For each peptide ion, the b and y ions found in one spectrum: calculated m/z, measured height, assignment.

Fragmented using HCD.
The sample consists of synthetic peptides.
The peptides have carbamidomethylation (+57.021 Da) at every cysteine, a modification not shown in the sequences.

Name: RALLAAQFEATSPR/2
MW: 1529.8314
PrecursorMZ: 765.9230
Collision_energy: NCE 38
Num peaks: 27
175.1190 76 y1
272.1717 63 y2
359.2037 26 y3
362.7269 9 b7++
404.2034 6 y7++
436.2610 20 b8++
454.3136 24 b4
460.2514 13 y4
500.7823 19 b9++
525.3508 91 b5
531.2885 94 y5
596.3879 35 b6
660.3311 17 y6
724.4464 100 b7
807.3995 26 y7
871.5148 37 b8
935.4581 30 y8
1000.5574 80 b9
1006.4952 54 y9
1071.5946 30 b10
1077.5323 72 y10
1172.6422 20 b11
1190.6165 41 y11
1259.6743 30 b12
1303.7004 44 y12
1356.7271 6 b13
1374.7375 61 y13

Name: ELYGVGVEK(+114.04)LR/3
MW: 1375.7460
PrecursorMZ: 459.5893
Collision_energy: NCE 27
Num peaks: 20
175.1190 10 y1
243.1339 8 b2
265.6741 3 y3++
288.2030 21 y2
330.1954 8 y4++
379.7296 11 y5++
408.2403 34 y6++
457.7745 22 y7++
463.2187 3 b4
486.2853 27 y8++
530.3409 33 y3
567.8170 30 y9++
619.3086 5 b6
624.3589 2 y10++
659.3835 100 y4
758.4519 14 y5
815.4734 79 y6
847.4196 2 b8
914.5418 5 y7
971.5632 8 y8

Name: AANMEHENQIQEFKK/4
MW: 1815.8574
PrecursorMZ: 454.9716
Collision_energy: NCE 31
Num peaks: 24
143.0815 62 b2
147.1128 22 y1
211.6417 3 y3++
257.1244 5 b3
275.2078 24 y2
396.7343 4 y6++
422.2762 30 y3
449.1796 10 b8++
513.2089 5 b9++
517.7851 3 y8++
520.9207 8 y12+++
551.3188 54 y4
558.9350 12 y13+++
582.6140 9 y14+++
650.8359 39 y10++
679.3774 100 y5
715.3572 25 y11++
780.8774 25 y12++
792.4614 35 y6
837.8989 12 y13++
897.3519 5 b8
1025.4105 4 b9
1034.5629 5 y8
1163.6055 9 y9

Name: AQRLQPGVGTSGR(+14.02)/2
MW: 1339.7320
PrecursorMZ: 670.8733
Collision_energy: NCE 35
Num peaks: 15
189.1346 19 y1
200.1030 24 b2
246.1561 3 y2
356.2041 21 b3
469.2881 5 b4
491.2572 15 y5
571.3254 10 y11++
597.3467 36 b5
744.3999 100 y8
751.4210 8 b7
850.4894 7 b8
872.4584 22 y9
985.5425 30 y10
1095.5906 5 b11
1152.6119 19 b12

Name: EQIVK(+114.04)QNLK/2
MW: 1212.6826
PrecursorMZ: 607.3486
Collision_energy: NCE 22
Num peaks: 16
147.1128 16 y1
258.1085 52 b2
260.1969 7 y2
371.1925 30 b3
374.2398 16 y3
422.2560 17 y6++
470.2609 10 b4
478.7980 30 y7++
502.2984 47 y4
542.8273 6 y8++
712.3988 9 b5
744.4363 100 y5
843.5047 91 y6
954.5003 5 b7
956.5887 84 y7
1067.5844 11 b8

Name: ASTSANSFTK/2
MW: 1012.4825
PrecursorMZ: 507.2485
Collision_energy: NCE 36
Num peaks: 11
147.1128 25 y1
159.0764 39 b2
248.1605 42 y2
334.1741 1 y6++
395.2289 26 y3
482.2609 31 y4
596.3038 53 y5
667.3409 73 y6
754.3730 100 y7
855.4207 34 y8
942.4527 8 y9

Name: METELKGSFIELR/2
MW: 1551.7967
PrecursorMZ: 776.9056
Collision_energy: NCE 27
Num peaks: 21
175.1190 13 y1
261.0904 23 b2
288.2030 22 y2
362.1380 9 b3
417.2456 6 y3
475.2769 6 y8++
491.1806 32 b4
531.8190 6 y9++
604.2647 12 b5
646.8641 49 y11++
677.3981 7 y5
711.3854 10 y12++
732.3597 4 b6
764.4301 13 y6
789.3811 6 b7
821.4516 100 y7
949.5466 63 y8
1062.6306 21 y9
1191.6732 5 y10
1265.6083 9 b11
1292.7208 9 y11

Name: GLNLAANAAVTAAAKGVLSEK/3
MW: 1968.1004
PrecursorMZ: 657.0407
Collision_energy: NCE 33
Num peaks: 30
147.1128 15 y1
171.1128 40 b2
276.1554 6 y2
285.1557 100 b3
363.1874 20 y3
398.2398 13 b4
451.7689 1 y9++
469.2769 6 b5
476.2715 14 y4
487.2875 7 y10++
537.8113 14 y11++
575.3399 4 y5
587.3455 17 y12++
622.8641 25 y13++
632.3614 31 y6
658.3826 23 y14++
715.4041 24 y15++
750.9227 64 y16++
760.4564 17 y7
786.4412 58 y17++
831.4935 27 y8
842.9832 13 y18++
900.0047 8 y19++
902.5306 38 y9
973.5677 37 y10
1074.6154 86 y11
1173.6837 38 y12
1209.6586 1 b14
1244.7208 22 y13
1315.7579 7 y14

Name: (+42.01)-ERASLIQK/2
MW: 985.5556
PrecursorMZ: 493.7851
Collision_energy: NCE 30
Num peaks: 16
147.1128 87 y1
275.1714 47 y2
300.1610 2 b5++
328.1616 8 b2
356.7030 9 b6++
388.2554 7 y3
399.1987 2 b3
408.2585 14 y7++
420.7323 1 b7++
486.2307 9 b4
501.3395 2 y4
588.3715 2 y5
599.3148 72 b5
659.4086 3 y6
712.3988 100 b6
840.4574 47 b7

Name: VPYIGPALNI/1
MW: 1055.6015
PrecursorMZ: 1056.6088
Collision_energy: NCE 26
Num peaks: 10
360.1918 21 b3
473.2758 12 b4
527.3188 78 y5
530.2973 17 b5
584.3402 100 y6
697.4243 38 y7
698.3872 21 b7
811.4713 59 b8
925.5142 54 b9
957.5404 35 y9

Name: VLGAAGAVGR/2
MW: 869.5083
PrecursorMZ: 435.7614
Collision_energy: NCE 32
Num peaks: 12
175.1190 2 y1
213.1598 14 b2
232.1404 2 y2
270.1812 9 b3
331.2088 2 y3
341.2183 1 b4
402.2459 2 y4
459.2674 18 y5
530.3045 21 y6
601.3416 9 y7
658.3631 100 y8
771.4471 11 y9

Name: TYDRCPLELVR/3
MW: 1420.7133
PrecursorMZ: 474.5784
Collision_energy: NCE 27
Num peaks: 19
175.1190 6 y1
265.1183 6 b2
274.1874 4 y2
348.6421 6 b5++
363.7291 5 y6++
387.2714 16 y3
397.1685 7 b6++
453.7105 3 b7++
516.3140 44 y4
518.2318 2 b8++
521.7949 12 y8++
536.2463 1 b4
579.3084 100 y9++
629.3981 6 y5
660.8401 38 y10++
696.2770 16 b5
726.4509 5 y6
886.4815 1 y7
906.4138 3 b7

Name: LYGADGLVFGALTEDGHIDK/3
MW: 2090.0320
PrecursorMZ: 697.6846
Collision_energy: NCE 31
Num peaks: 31
147.1128 21 y1
262.1397 22 y2
277.1547 45 b2
334.1761 36 b3
375.2238 13 y3
405.2133 5 b4
457.7143 7 y8++
512.2827 11 y4
520.2402 5 b5
549.7749 4 y10++
569.3042 43 y5
577.2617 9 b6
578.2856 11 y11++
651.8199 14 y12++
684.3311 33 y6
690.3457 11 b7
701.3541 12 y13++
786.4069 5 y15++
789.4141 14 b8
813.3737 33 y7
843.9203 3 y16++
907.9496 9 y18++
914.4214 90 y8
989.4813 12 y19++
993.5040 3 b10
1027.5055 47 y9
1064.5411 6 b11
1098.5426 23 y10
1155.5641 89 y11
1302.6324 100 y12
1401.7009 29 y13